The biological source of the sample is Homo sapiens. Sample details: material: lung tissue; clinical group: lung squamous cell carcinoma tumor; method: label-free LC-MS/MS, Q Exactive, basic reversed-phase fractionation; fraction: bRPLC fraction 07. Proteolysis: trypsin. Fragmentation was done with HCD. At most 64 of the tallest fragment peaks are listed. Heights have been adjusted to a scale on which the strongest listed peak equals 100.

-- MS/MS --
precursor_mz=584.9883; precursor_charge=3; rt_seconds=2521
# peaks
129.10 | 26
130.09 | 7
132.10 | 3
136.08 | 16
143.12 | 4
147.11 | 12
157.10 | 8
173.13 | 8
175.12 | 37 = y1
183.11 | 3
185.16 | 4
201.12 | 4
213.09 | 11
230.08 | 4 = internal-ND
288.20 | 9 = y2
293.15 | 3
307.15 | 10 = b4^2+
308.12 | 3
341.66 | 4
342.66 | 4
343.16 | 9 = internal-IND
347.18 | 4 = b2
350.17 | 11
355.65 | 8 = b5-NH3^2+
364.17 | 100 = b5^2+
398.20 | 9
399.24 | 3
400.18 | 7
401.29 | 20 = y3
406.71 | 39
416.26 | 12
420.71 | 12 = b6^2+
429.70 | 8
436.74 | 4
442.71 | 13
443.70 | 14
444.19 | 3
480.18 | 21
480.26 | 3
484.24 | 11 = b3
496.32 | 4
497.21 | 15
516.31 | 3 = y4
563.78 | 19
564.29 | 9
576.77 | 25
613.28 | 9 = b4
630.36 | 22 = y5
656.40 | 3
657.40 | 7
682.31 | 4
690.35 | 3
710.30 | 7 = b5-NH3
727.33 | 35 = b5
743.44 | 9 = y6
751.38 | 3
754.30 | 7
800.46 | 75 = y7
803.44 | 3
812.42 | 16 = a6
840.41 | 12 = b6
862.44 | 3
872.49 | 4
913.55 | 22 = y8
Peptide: [Carbamyl]-FRHENIIGINDIIR (prob. 99%)
PTMs: carbamylation on the N-terminus
Molecular formula: C77H125N25O22
Monoisotopic mass: 1751.9431 Da
Share of listed intensity explained: 53%
Protein: Mitogen-activated protein kinase 1 (MAPK1, P28482)
Taxon: Homo sapiens
Neutral mass: 1751.943 Da
Stretches of unproven order: F1-R2